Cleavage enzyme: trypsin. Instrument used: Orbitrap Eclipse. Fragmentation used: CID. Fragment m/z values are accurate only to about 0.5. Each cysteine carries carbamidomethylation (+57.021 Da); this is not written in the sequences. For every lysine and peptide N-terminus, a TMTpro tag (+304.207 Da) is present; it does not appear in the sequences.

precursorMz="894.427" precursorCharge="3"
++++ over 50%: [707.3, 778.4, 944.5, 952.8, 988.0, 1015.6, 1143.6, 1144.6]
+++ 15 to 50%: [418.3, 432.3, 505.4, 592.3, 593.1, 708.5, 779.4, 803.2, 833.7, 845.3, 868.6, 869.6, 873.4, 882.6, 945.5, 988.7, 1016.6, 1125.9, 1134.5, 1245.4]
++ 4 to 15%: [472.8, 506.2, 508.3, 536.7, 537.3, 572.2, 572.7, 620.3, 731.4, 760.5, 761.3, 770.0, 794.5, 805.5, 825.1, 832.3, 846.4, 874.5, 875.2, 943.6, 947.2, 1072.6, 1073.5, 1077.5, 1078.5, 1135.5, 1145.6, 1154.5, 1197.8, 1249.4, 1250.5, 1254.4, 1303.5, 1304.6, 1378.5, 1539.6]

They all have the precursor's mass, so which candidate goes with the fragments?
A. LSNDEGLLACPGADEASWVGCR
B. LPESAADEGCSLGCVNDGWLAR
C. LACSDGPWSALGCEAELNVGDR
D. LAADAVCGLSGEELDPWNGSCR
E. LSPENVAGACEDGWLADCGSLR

E, sequence LSPENVAGACEDGWLADCGSLR. Matched ions (b and y): 4 for A, 4 for B, 3 for C, 4 for D and 21 for E.

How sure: 99%
Ion assignments: y6 = 707.3, b15++ = 952.8, y7 = 778.4, b9 = 1143.6, b16++ = 988.0, b6 = 944.5, b7 = 1015.6, b9 iso1 = 1144.6, y6 iso1 = 708.5, y5 = 592.3, b13++ = 803.2, y7 iso1 = 779.4, b1 = 418.3, b6 iso1 = 945.5, b7 iso1 = 1016.6, y8-H2O = 873.4, y10 = 1134.5, y5 iso1 = 593.1, b2 = 505.4, y16++ = 869.6, b5 = 845.3, y4 = 432.3, y15++ = 833.7, b19++ = 1154.5, y10 iso1 = 1135.5, b21++ = 1254.4, b8 = 1072.6, y11 = 1249.4, b4 = 731.4, y11 iso1 = 1250.5, b5 iso1 = 846.4, y13++ = 770.0, b8 iso1 = 1073.5, y14++ = 805.5, b15-H2O++ = 943.6, y9 = 1077.5, y8-H2O iso1 = 874.5, b10 = 1303.5, y12 = 1378.5, y9 iso1 = 1078.5, b20++ = 1197.8, b2 iso1 = 506.2